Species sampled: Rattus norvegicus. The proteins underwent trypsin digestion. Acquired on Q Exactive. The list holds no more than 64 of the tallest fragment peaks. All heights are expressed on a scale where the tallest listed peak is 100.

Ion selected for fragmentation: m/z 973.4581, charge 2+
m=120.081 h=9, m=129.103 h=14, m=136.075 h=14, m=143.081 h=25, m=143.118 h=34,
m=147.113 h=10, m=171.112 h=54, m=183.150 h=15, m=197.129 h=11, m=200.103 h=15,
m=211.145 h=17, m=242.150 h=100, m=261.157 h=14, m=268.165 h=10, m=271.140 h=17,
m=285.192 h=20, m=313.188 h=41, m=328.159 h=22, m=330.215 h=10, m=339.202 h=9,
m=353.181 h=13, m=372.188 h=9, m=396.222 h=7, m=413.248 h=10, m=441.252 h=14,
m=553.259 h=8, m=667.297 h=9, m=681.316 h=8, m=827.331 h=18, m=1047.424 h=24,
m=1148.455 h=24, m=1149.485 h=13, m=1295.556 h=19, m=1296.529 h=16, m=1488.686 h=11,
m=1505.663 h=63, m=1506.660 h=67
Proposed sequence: GIAAQPLFTGYC[Carbamidomethyl]NYENK
Estimated confidence: 99%
Formula: C87H128N22O27S
Monoisotopic mass: 1944.9040 Da
Error: -1.2 ppm
Share of listed intensity explained: 85%
Observed mass: 1944.902 Da
Fragment assignments:
| m/z | ion |
|---|---|
| 147.113 | y(1) |
| 261.157 | y(2) |
| 553.259 | y(4) |
| 667.297 | y(5) |
| 827.331 | y(6) |
| 1047.424 | y(8) |
| 1148.455 | y(9) |
| 1295.556 | y(10) |
| 1505.663 | y(12) |
| 171.112 | b(2) |
| 242.150 | b(3) |
| 313.188 | b(4) |
| 441.252 | b(5) |
| 129.103 | y(1)-H2O |
| 372.188 | y(3)-H2O |
| 143.118 | a(2) |
| 285.192 | a(4) |
| 413.248 | a(5) |
| 143.081 | int. AA |
| 183.150 | int. PL-CO |
| 200.103 | int. AQ |
| 211.145 | int. PL |
| 271.140 | int. AAQ |
| 339.202 | int. QPL |
| 120.081 | F immonium |
| 136.075 | Y immonium |
| 1506.660 | y(12) isotope |